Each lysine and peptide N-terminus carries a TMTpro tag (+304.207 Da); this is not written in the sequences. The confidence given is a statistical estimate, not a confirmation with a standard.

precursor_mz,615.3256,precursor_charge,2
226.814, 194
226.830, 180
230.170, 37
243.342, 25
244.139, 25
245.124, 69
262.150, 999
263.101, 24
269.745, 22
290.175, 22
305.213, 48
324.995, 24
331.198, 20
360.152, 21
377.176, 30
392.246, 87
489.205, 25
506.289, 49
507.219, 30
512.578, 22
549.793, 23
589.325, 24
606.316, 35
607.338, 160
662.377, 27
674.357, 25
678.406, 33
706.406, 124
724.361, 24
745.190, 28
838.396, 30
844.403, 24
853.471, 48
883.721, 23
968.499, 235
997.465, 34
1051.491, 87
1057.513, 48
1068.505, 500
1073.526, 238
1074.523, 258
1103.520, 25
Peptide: SNTVFDSR (99%)
Theoretical neutral mass: 1228.6373 Da
Precursor mass error: -0.5 ppm
Matched intensity: 52%
Bonds covered: 6 of 7
Source protein: GP-PDE domain-containing protein (Bd2198, Q6ML24)
Protein positions: 132-139
Observed mass: 1228.637 Da
Order taken from the database: S7-R8
Fragment matches: 244.139 -> y2-H2O, 245.124 -> y2-NH3, 262.150 -> y2, 263.101 -> int(FD), 305.213 -> tag ion, 360.152 -> y3-NH3, 377.176 -> y3, 392.246 -> b1, 506.289 -> b2, 507.219 -> y4-NH3, 589.325 -> b3-H2O, 606.316 -> precursor-H2O^2, 607.338 -> b3, 678.406 -> a4, 706.406 -> b4, 724.361 -> y6, 838.396 -> y7, 853.471 -> b5, 968.499 -> b6

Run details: The sample was obtained from Bdellovibrio bacteriovorus HD100. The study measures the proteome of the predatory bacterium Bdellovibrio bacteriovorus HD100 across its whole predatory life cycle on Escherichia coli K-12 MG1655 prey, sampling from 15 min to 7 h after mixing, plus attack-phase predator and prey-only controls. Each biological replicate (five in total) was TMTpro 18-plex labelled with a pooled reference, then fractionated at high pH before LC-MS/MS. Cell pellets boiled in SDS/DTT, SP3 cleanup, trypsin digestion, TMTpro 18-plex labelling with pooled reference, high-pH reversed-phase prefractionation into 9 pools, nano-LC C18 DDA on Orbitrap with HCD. Conditions of this sample: strain: HD100 and K-12 MG1655; material: cell pellet; genotype: wild type; medium: Ca/HEPES buffer. For digestion, trypsin was used. Acquisition was done on Orbitrap Fusion Lumos.